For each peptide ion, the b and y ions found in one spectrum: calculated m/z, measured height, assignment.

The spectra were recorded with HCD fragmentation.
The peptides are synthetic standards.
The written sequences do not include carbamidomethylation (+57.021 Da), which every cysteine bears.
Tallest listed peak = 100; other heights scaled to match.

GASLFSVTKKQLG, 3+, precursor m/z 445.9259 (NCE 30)
mz: 504.298 | rel: 100 | annotation: y9++
mz: 604.356 | rel: 48 | annotation: y11++
mz: 129.066 | rel: 32 | annotation: b2
mz: 430.764 | rel: 31 | annotation: y8++
mz: 674.420 | rel: 27 | annotation: y6
mz: 560.840 | rel: 21 | annotation: y10++
mz: 860.520 | rel: 19 | annotation: y8
mz: 445.277 | rel: 15 | annotation: y4
mz: 773.488 | rel: 11 | annotation: y7
mz: 387.248 | rel: 10 | annotation: y7++
mz: 573.372 | rel: 10 | annotation: y5
mz: 216.098 | rel: 9 | annotation: b3
mz: 1007.588 | rel: 9 | annotation: y9
mz: 189.123 | rel: 7 | annotation: y2
mz: 510.298 | rel: 5 | annotation: b10++
mz: 337.713 | rel: 4 | annotation: y6++
mz: 317.182 | rel: 3 | annotation: y3
mz: 639.874 | rel: 2 | annotation: y12++
mz: 1019.588 | rel: 1 | annotation: b10

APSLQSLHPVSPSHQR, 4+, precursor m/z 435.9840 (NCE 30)
mz: 907.474 | rel: 100 | annotation: y8
mz: 454.241 | rel: 67 | annotation: y8++
mz: 711.353 | rel: 67 | annotation: y6
mz: 686.858 | rel: 65 | annotation: y12++
mz: 624.321 | rel: 45 | annotation: y5
mz: 622.828 | rel: 32 | annotation: y11++
mz: 522.770 | rel: 31 | annotation: y9++
mz: 169.097 | rel: 29 | annotation: b2
mz: 303.163 | rel: 27 | annotation: y8+++
mz: 175.119 | rel: 25 | annotation: y1
mz: 356.180 | rel: 24 | annotation: y6++
mz: 440.236 | rel: 23 | annotation: y3
mz: 312.664 | rel: 19 | annotation: y5++
mz: 220.622 | rel: 13 | annotation: y3++
mz: 810.422 | rel: 13 | annotation: y7
mz: 557.297 | rel: 12 | annotation: y15+++
mz: 579.312 | rel: 12 | annotation: y10++
mz: 786.916 | rel: 12 | annotation: y14++
mz: 348.849 | rel: 11 | annotation: y9+++
mz: 527.268 | rel: 11 | annotation: y4
mz: 743.400 | rel: 11 | annotation: y13++
mz: 495.936 | rel: 10 | annotation: y13+++
mz: 458.241 | rel: 8 | annotation: y12+++
mz: 405.714 | rel: 4 | annotation: y7++
mz: 415.555 | rel: 4 | annotation: y11+++
mz: 559.304 | rel: 4 | annotation: b11++
mz: 256.129 | rel: 3 | annotation: b3
mz: 524.946 | rel: 3 | annotation: y14+++
mz: 1044.533 | rel: 3 | annotation: y9
mz: 264.138 | rel: 2 | annotation: y4++

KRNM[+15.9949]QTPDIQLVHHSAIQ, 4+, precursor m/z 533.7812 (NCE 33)
mz: 147.076 | rel: 100 | annotation: y1
mz: 601.309 | rel: 49 | annotation: b15+++
mz: 494.237 | rel: 42 | annotation: b8++
mz: 624.988 | rel: 42 | annotation: b16+++
mz: 614.809 | rel: 22 | annotation: b10++
mz: 550.779 | rel: 19 | annotation: b9++
mz: 388.198 | rel: 17 | annotation: b6++
mz: 572.298 | rel: 17 | annotation: b14+++
mz: 789.414 | rel: 16 | annotation: b13++
mz: 671.351 | rel: 12 | annotation: b11++
mz: 260.160 | rel: 10 | annotation: y2
mz: 775.388 | rel: 7 | annotation: b6
mz: 936.979 | rel: 7 | annotation: b16++
mz: 720.885 | rel: 6 | annotation: b12++
mz: 662.683 | rel: 4 | annotation: b17+++
mz: 692.347 | rel: 4 | annotation: y6
mz: 526.612 | rel: 3 | annotation: b13+++
mz: 546.282 | rel: 3 | annotation: b4
mz: 679.365 | rel: 3 | annotation: y12++
mz: 337.674 | rel: 2 | annotation: b5++
mz: 436.724 | rel: 2 | annotation: b7++
mz: 555.289 | rel: 2 | annotation: y5
mz: 674.340 | rel: 2 | annotation: b5
mz: 857.944 | rel: 2 | annotation: b14++
mz: 987.468 | rel: 2 | annotation: b8
mz: 791.416 | rel: 1 | annotation: y7
mz: 901.460 | rel: 1 | annotation: b15++
mz: 904.500 | rel: 1 | annotation: y8
mz: 1100.552 | rel: 1 | annotation: b9

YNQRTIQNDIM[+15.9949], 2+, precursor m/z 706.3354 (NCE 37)
mz: 1133.533 | rel: 100 | annotation: b9
mz: 166.053 | rel: 79 | annotation: y1
mz: 1134.557 | rel: 43 | annotation: y9
mz: 279.137 | rel: 18 | annotation: y2
mz: 776.405 | rel: 18 | annotation: b6
mz: 904.464 | rel: 17 | annotation: b7
mz: 562.273 | rel: 13 | annotation: b4
mz: 663.321 | rel: 11 | annotation: b5
mz: 1018.506 | rel: 9 | annotation: b8
mz: 278.114 | rel: 7 | annotation: b2
mz: 406.172 | rel: 2 | annotation: b3
mz: 452.735 | rel: 2 | annotation: b7++
mz: 567.270 | rel: 2 | annotation: b9++
mz: 1246.617 | rel: 2 | annotation: b10

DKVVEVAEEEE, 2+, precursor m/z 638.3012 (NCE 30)
mz: 148.060 | rel: 100 | annotation: y1
mz: 670.377 | rel: 49 | annotation: b6
mz: 442.266 | rel: 40 | annotation: b4
mz: 571.309 | rel: 31 | annotation: b5
mz: 870.457 | rel: 27 | annotation: b8
mz: 277.103 | rel: 26 | annotation: y2
mz: 999.499 | rel: 26 | annotation: b9
mz: 343.198 | rel: 24 | annotation: b3
mz: 741.414 | rel: 22 | annotation: b7
mz: 406.146 | rel: 16 | annotation: y3
mz: 606.225 | rel: 15 | annotation: y5
mz: 1128.542 | rel: 15 | annotation: b10
mz: 244.129 | rel: 14 | annotation: b2
mz: 535.188 | rel: 8 | annotation: y4
mz: 705.294 | rel: 6 | annotation: y6
mz: 834.336 | rel: 4 | annotation: y7
mz: 371.211 | rel: 2 | annotation: b7++
mz: 435.732 | rel: 2 | annotation: b8++

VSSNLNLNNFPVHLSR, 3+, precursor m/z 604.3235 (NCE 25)
mz: 812.931 | rel: 100 | annotation: y14++
mz: 655.852 | rel: 96 | annotation: y11++
mz: 856.447 | rel: 90 | annotation: y15++
mz: 708.415 | rel: 67 | annotation: y6
mz: 542.288 | rel: 47 | annotation: y9++
mz: 712.394 | rel: 41 | annotation: y12++
mz: 187.108 | rel: 35 | annotation: b2
mz: 598.830 | rel: 33 | annotation: y10++
mz: 769.415 | rel: 31 | annotation: y13++
mz: 354.711 | rel: 18 | annotation: y6++
mz: 512.294 | rel: 14 | annotation: y4
mz: 501.267 | rel: 12 | annotation: b5
mz: 1083.569 | rel: 10 | annotation: y9
mz: 262.151 | rel: 8 | annotation: y2
mz: 855.484 | rel: 8 | annotation: y7
mz: 969.526 | rel: 8 | annotation: y8
mz: 375.235 | rel: 6 | annotation: y3
mz: 428.245 | rel: 6 | annotation: y7++
mz: 485.267 | rel: 6 | annotation: y8++
mz: 611.362 | rel: 6 | annotation: y5
mz: 388.183 | rel: 4 | annotation: b4
mz: 615.310 | rel: 4 | annotation: b6
mz: 775.410 | rel: 4 | annotation: b14++
mz: 175.119 | rel: 2 | annotation: y1
mz: 818.926 | rel: 2 | annotation: b15++

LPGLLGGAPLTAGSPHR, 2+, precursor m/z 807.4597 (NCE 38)
mz: 268.166 | rel: 100 | annotation: b3
mz: 1120.586 | rel: 86 | annotation: y12
mz: 935.506 | rel: 85 | annotation: y9
mz: 1233.670 | rel: 40 | annotation: y13
mz: 381.250 | rel: 30 | annotation: b4
mz: 1063.564 | rel: 21 | annotation: y11
mz: 175.119 | rel: 19 | annotation: y1
mz: 211.144 | rel: 14 | annotation: b2
mz: 725.369 | rel: 12 | annotation: y7
mz: 1006.543 | rel: 12 | annotation: y10
mz: 1403.775 | rel: 12 | annotation: y15
mz: 409.231 | rel: 10 | annotation: y3
mz: 624.321 | rel: 9 | annotation: y6
mz: 553.284 | rel: 8 | annotation: y5
mz: 496.263 | rel: 4 | annotation: y4
mz: 838.453 | rel: 4 | annotation: y8
mz: 1346.754 | rel: 4 | annotation: y14
mz: 494.334 | rel: 3 | annotation: b5
mz: 750.918 | rel: 3 | annotation: y16++
mz: 468.257 | rel: 2 | annotation: y9++

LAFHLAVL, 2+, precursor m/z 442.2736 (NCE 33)
mz: 653.377 | rel: 100 | annotation: b6
mz: 132.102 | rel: 87 | annotation: y1
mz: 469.256 | rel: 87 | annotation: b4
mz: 582.340 | rel: 60 | annotation: b5
mz: 231.170 | rel: 17 | annotation: y2
mz: 752.445 | rel: 17 | annotation: b7
mz: 185.128 | rel: 14 | annotation: b2
mz: 291.674 | rel: 7 | annotation: b5++
mz: 327.192 | rel: 4 | annotation: b6++
mz: 699.419 | rel: 4 | annotation: y6
mz: 770.456 | rel: 4 | annotation: y7